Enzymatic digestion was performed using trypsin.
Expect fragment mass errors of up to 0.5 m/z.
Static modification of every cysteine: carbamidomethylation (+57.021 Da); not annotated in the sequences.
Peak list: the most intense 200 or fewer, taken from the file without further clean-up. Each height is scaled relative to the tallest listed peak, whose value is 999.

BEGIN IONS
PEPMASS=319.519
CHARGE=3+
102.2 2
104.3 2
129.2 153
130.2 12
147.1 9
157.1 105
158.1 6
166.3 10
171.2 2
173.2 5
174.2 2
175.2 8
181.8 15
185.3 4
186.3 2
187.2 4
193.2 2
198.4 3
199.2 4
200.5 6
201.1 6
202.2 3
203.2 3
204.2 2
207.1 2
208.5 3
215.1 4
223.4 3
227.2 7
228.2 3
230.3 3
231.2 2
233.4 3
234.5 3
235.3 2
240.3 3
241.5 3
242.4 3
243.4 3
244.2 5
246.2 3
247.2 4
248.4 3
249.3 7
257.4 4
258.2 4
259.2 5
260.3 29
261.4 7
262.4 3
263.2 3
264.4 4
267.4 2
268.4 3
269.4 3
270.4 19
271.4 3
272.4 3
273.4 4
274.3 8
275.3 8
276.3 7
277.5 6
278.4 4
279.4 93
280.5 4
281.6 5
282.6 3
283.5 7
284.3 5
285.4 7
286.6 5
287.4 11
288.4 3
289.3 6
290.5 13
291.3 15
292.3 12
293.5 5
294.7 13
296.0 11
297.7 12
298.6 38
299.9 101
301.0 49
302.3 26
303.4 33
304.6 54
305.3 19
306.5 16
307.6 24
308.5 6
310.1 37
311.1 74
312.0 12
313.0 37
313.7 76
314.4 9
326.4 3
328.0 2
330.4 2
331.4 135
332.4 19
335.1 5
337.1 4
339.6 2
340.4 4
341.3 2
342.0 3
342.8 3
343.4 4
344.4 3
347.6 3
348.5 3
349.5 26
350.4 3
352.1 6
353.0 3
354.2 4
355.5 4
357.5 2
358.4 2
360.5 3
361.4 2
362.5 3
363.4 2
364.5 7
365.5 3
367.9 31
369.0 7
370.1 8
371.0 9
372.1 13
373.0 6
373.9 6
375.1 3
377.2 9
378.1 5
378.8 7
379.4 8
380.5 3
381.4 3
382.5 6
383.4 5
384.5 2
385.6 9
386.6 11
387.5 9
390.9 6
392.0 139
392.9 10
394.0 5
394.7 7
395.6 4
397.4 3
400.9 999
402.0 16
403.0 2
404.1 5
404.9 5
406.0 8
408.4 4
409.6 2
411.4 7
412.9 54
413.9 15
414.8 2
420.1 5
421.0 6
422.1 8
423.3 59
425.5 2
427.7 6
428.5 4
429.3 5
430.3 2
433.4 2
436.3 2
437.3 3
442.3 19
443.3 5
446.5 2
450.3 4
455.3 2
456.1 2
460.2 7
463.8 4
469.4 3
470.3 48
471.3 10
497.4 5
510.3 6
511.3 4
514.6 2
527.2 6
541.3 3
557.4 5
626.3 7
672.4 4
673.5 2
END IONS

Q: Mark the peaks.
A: y2 +LK 260.3, y3 +A 331.4, y5++ +PE 279.4, y7++ +KD 400.9, b2 +GV 157.1, b7++ 349.5, y7-H2O++ 392.0, a2 or y1-H2O 129.2

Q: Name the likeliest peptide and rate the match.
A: GVKDPEALK, 0.95